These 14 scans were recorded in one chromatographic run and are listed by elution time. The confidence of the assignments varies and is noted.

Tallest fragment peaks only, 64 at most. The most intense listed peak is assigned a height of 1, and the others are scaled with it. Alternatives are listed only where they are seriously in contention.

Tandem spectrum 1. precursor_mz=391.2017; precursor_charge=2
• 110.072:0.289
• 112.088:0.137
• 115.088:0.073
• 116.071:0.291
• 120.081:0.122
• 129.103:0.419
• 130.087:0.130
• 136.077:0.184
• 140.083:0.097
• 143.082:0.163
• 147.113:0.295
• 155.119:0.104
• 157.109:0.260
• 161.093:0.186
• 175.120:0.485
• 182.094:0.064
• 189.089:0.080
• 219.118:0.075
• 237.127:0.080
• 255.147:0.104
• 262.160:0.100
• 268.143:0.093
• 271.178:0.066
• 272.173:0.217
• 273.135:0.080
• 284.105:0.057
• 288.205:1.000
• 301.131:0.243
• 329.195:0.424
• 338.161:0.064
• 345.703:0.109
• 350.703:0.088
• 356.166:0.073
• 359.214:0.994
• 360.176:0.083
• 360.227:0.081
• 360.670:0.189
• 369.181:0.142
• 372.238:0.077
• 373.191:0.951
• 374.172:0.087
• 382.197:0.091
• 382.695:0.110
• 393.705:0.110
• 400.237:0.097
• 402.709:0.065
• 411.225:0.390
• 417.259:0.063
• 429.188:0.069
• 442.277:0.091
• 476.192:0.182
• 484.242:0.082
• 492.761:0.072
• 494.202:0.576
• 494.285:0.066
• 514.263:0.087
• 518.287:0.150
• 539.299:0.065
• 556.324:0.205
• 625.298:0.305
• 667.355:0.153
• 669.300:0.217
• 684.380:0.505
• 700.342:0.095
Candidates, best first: no reliable match

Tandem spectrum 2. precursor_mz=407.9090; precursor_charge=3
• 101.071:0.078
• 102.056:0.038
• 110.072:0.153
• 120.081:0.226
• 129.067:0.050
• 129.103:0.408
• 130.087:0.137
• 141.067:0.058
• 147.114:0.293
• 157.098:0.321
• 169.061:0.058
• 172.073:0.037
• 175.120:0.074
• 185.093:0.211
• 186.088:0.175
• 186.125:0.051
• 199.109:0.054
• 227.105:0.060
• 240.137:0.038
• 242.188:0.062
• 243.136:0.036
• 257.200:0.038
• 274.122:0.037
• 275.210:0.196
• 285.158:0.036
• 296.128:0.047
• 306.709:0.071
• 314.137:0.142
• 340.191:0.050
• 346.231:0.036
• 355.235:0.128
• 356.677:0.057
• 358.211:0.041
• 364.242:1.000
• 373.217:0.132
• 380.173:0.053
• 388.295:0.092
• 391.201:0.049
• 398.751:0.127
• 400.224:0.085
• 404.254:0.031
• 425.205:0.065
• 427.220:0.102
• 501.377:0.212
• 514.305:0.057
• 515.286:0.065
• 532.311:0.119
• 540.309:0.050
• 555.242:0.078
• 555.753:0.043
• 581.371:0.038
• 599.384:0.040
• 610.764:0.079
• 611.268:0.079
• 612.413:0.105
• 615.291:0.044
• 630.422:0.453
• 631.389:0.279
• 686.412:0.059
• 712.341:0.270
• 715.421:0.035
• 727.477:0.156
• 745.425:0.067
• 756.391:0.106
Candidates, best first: unassigned
Several fragments fit a peptide of similar m/z: SPELLKK [z=2] - y1 147.114, b2 185.093, y2 275.210, b3 314.137, y3 388.295, b4 427.220, y4 501.377, y5 630.422

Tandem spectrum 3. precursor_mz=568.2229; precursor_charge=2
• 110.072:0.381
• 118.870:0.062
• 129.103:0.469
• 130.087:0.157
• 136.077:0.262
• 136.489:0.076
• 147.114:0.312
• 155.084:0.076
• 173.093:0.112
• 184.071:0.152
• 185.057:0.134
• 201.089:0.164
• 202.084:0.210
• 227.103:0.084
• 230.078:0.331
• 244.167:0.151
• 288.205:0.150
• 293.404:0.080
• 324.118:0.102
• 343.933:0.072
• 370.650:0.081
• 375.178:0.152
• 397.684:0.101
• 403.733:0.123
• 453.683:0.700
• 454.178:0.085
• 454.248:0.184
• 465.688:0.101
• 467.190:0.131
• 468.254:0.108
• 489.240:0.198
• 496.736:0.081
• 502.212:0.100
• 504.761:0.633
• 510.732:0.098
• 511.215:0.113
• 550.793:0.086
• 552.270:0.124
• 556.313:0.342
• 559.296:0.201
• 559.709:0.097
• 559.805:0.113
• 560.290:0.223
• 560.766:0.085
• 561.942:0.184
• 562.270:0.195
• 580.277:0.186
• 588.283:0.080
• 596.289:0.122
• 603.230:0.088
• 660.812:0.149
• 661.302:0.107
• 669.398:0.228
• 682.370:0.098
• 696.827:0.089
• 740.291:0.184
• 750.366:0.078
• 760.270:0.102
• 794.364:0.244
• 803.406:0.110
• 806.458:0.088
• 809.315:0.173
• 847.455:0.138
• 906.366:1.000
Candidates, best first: no peptide assigned

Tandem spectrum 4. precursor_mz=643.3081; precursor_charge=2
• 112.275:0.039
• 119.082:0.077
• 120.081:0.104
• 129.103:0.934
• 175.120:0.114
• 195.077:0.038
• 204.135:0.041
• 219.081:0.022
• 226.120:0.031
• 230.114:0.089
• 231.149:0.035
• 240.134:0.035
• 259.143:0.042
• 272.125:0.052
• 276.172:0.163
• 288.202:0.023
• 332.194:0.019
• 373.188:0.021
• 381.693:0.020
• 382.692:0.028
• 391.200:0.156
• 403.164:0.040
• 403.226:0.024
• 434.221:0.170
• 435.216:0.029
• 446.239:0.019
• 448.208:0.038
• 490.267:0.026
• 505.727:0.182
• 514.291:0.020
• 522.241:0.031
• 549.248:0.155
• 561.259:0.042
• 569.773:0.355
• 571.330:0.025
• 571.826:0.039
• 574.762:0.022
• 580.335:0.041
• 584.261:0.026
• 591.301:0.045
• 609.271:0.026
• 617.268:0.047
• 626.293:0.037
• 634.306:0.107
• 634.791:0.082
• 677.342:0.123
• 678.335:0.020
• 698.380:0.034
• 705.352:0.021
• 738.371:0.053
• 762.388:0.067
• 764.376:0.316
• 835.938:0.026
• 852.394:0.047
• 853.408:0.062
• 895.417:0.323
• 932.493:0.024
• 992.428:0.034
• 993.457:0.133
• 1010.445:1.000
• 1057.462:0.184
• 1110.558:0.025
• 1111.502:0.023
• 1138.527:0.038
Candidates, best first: unknown

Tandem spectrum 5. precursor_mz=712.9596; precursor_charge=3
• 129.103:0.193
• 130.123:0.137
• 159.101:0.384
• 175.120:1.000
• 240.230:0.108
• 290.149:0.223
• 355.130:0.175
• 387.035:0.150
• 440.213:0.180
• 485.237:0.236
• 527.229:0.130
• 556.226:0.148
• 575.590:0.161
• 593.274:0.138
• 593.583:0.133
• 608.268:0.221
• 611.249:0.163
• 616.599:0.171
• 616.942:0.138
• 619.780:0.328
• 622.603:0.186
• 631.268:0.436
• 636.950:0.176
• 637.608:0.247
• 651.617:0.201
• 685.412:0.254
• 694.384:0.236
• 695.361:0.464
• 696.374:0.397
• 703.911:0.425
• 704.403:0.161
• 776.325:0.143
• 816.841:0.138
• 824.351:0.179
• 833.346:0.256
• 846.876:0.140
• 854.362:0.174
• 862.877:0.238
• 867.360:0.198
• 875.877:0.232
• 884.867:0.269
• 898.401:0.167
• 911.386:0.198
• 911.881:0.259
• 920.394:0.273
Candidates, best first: unidentified

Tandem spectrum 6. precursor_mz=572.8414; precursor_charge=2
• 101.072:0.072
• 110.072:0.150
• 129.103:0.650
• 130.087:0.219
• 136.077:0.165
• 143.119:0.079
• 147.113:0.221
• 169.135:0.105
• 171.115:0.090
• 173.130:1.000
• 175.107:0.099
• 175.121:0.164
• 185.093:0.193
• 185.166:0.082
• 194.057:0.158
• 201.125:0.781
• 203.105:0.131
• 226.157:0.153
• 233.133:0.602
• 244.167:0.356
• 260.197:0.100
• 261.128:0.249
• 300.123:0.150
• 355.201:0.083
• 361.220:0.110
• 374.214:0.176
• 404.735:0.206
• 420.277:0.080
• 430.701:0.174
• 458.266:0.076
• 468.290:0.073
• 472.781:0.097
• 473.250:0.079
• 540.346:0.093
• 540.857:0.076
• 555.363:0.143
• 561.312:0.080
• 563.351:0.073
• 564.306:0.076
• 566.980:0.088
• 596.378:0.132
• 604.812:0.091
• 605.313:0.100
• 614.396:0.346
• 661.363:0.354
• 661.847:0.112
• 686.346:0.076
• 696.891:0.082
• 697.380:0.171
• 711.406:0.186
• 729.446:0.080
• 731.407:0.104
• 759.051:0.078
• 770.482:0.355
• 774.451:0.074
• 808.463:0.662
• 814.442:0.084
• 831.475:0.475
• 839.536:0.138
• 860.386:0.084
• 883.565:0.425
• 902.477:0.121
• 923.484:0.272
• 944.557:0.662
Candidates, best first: not identified

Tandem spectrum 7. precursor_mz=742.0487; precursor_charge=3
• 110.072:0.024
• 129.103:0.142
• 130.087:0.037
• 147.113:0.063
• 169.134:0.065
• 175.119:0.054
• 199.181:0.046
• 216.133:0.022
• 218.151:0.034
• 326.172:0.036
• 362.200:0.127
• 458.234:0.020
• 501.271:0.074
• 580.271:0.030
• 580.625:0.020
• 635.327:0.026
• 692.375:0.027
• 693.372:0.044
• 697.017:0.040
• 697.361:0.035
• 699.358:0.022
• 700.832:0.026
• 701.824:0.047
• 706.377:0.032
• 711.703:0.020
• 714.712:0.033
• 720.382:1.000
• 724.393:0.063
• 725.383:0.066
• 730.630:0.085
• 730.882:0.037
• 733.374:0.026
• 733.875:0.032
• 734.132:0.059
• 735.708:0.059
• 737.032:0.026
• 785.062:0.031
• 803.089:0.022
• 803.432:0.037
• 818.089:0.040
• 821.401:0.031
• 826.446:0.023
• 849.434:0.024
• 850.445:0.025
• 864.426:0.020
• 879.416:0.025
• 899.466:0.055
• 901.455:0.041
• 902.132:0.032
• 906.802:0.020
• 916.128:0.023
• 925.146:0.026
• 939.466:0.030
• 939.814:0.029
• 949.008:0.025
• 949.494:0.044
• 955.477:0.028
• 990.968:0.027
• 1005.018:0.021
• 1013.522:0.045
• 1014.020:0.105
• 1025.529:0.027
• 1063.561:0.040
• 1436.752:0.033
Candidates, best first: not identified

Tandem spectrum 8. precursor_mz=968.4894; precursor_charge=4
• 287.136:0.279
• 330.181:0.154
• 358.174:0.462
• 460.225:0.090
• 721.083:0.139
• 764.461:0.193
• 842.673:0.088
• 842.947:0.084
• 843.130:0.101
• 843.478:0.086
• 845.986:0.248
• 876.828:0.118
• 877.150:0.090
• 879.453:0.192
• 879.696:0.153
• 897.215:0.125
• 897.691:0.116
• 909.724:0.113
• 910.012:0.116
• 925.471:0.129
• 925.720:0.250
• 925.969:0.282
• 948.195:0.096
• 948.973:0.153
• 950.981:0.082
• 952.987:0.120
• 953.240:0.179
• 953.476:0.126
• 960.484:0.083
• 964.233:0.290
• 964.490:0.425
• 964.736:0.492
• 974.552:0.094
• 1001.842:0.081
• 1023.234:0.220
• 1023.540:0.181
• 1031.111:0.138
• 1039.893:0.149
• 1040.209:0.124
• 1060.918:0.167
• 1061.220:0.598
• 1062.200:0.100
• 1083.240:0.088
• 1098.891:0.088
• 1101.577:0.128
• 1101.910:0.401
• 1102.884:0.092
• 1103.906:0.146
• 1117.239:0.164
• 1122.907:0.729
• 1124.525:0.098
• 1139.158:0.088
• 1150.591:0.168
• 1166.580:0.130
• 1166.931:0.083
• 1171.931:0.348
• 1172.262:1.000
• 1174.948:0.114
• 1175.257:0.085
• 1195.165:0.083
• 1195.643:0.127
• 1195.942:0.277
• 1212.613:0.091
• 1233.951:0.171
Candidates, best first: no confident match

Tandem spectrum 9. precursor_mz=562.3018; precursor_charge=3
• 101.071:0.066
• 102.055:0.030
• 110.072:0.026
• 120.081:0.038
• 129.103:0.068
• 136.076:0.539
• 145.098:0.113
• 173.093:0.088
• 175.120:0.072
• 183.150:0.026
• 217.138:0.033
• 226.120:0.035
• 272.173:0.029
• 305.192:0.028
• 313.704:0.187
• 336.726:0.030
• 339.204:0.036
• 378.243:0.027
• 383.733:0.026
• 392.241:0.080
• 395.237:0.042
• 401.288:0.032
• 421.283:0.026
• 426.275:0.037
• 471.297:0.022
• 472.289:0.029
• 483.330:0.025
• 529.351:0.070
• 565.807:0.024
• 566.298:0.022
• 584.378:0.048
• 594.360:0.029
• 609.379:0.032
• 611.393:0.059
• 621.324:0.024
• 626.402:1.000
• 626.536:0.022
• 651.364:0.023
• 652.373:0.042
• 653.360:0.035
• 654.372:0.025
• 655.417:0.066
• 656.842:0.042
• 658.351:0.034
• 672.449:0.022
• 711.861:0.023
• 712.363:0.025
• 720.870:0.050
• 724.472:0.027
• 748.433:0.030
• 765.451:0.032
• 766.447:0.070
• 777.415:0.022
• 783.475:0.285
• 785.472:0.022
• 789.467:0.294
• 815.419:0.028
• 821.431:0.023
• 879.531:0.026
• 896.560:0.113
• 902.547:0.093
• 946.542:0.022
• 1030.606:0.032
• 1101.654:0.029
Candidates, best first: no peptide assigned
Several fragments fit a peptide of similar m/z: TAGKILAQIYPQLLR [z=3] - b2 173.093, y1 175.120, y3 401.288, b6 584.378, y5 626.402, b7 655.417, b8 783.475, y6 789.467, b9 896.560, y7 902.547, y8 1030.606

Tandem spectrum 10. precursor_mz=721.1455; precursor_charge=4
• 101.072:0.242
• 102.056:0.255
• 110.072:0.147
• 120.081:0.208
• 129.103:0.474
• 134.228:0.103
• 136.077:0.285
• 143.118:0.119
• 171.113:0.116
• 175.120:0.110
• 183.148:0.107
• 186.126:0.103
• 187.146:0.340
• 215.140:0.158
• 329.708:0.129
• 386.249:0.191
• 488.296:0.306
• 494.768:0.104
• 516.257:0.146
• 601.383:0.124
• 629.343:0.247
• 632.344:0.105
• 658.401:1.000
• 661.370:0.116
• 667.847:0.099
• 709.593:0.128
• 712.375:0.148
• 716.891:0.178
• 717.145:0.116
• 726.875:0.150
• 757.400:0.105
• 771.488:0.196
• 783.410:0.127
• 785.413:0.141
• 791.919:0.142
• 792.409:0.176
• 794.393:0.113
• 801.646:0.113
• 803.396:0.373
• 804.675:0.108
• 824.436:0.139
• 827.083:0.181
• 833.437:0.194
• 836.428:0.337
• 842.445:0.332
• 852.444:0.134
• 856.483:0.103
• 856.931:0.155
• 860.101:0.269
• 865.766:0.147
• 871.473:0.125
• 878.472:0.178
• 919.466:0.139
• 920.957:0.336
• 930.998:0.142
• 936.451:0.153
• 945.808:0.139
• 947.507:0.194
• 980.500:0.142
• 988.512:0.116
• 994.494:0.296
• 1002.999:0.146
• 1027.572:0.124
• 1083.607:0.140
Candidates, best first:
#1 KGIKFQNGDPLTADDVVYTFNRLAAK [about even]
Interpreted peaks: [(101.072, "imm Q"), (120.081, "imm F"), (129.103, "y1-H2O"), (136.077, "imm Y"), (186.126, "b2"), (494.768, "b9(2+)"), (716.891, "precursor-NH3(4+)"), (717.145, "precursor-NH3(4+) iso1"), (783.410, "y14-NH3(2+)"), (791.919, "y14(2+)"), (792.409, "b15-NH3(2+)"), (833.437, "y15-H2O(2+)"), (842.445, "y15(2+)"), (856.483, "b8-NH3"), (947.507, "y17(2+)"), (988.512, "b9"), (1083.607, "y9")]

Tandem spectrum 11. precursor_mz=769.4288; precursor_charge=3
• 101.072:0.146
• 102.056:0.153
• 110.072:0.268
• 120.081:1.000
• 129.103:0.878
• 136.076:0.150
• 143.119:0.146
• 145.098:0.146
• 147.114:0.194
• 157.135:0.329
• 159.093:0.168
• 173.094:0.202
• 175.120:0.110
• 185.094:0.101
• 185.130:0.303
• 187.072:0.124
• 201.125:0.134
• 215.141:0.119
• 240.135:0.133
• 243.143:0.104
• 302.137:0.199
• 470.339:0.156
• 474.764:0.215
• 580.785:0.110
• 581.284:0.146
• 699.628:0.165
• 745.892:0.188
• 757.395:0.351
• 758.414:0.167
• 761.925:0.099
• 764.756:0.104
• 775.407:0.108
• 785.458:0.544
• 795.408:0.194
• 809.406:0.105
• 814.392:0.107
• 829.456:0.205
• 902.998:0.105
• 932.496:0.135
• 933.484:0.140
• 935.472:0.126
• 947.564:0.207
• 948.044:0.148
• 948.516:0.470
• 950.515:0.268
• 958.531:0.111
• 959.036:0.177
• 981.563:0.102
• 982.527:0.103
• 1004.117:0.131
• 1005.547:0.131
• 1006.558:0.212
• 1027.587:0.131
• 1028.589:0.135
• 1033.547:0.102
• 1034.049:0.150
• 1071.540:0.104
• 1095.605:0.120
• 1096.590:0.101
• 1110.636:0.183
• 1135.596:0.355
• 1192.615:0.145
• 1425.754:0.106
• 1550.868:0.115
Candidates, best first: no peptide assigned

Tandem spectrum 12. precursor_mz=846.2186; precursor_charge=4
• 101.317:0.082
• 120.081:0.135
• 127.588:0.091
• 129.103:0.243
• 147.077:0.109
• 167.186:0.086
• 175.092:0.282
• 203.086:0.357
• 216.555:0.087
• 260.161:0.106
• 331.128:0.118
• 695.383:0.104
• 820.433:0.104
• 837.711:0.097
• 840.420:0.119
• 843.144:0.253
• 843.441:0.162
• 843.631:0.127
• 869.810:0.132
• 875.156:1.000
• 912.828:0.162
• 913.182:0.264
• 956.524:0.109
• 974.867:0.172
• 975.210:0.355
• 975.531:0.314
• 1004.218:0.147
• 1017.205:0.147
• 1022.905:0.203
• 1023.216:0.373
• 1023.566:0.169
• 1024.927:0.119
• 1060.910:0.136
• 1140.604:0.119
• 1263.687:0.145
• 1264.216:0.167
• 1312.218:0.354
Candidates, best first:
#1 AMLGSGELPPSEFSRAEVLQILVRYYKSLQ [about even]
Interpreted peaks: [(120.081, "imm F"), (147.077, "y1"), (175.092, "a2"), (203.086, "b2"), (260.161, "y2"), (331.128, "int GSGE"), (875.156, "y22(3+)"), (974.867, "y25(3+)"), (1263.687, "y21(2+)"), (1312.218, "y22(2+)")]

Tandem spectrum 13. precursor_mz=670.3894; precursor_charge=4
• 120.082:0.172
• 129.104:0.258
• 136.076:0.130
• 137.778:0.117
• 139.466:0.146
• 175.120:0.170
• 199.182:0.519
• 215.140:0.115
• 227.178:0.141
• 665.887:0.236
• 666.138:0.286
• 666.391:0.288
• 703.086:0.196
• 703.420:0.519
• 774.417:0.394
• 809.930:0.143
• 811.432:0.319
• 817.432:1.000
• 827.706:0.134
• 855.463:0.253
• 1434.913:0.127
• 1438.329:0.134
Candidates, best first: no confident match

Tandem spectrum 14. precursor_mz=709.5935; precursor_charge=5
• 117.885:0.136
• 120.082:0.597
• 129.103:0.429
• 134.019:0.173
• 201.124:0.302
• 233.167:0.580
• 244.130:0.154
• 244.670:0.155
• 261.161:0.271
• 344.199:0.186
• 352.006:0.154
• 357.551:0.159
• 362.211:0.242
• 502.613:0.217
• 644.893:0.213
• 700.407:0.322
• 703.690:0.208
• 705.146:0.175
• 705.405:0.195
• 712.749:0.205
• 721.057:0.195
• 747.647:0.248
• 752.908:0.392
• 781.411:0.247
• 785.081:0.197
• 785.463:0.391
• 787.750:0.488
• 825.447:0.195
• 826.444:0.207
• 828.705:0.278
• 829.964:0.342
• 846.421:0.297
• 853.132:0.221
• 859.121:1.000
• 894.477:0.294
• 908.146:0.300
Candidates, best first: unknown

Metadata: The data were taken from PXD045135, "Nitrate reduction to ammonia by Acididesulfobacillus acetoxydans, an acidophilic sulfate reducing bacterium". Source species: Acididesulfobacillus acetoxydans. Sample conditions: strain: DSM 29876; material: cells; medium: anoxic basal medium with glycerol and yeast extract; time: mid-exponential phase; treatment: sulfate as electron acceptor (20 mM sulfate). The enzyme used for digestion was trypsin. The instrument in this experiment was Orbitrap Exploris 480; ions were fragmented by HCD.